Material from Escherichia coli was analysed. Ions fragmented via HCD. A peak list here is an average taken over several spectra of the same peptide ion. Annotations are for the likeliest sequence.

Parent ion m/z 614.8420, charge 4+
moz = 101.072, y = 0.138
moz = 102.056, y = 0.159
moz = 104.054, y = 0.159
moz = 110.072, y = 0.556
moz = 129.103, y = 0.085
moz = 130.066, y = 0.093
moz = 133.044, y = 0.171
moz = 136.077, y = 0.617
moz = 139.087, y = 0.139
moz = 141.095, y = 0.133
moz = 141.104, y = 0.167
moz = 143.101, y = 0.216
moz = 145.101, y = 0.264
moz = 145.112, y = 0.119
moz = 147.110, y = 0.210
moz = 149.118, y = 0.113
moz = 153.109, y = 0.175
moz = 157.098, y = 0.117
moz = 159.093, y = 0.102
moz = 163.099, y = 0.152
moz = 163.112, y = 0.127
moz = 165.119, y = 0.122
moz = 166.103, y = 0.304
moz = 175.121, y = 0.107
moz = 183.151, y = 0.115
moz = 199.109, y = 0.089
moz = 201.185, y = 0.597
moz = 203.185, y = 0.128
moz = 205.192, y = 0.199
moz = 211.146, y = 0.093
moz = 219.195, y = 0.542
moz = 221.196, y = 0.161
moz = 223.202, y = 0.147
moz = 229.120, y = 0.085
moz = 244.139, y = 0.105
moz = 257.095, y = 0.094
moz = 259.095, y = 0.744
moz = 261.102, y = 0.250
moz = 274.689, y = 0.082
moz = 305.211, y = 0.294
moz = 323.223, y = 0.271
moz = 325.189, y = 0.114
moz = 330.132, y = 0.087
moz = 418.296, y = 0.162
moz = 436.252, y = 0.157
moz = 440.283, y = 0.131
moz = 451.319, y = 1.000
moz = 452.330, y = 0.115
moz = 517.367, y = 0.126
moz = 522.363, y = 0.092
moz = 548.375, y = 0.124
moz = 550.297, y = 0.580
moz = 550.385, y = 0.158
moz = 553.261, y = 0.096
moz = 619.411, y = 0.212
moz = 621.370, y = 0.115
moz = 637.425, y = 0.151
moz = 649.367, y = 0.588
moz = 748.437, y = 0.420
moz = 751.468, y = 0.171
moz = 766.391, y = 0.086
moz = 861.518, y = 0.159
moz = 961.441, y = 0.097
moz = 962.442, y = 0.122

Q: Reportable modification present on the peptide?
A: Yep: an iTRAQ 8-plex tag on the N-terminus, carbamidomethylation on C10 and an iTRAQ 8-plex tag on K17.

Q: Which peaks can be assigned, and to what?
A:
ion	m/z
y1	451.319
y2	550.385
y3	637.425
y4	751.468
b1	436.252
b2	550.297
b3	649.367
b4	748.437
b5	861.518
y3-18	619.411
a3	621.370
imm. M	104.054
imm. C(cam)	133.044
intact tag	305.211
y1 isotope	452.330

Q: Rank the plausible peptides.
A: (itraq8)-MNVVILDTGC(cam)ANLNSVK(itraq8)
Conf.: 99%

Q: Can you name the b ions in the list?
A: b1, b2, b3, b4 and b5.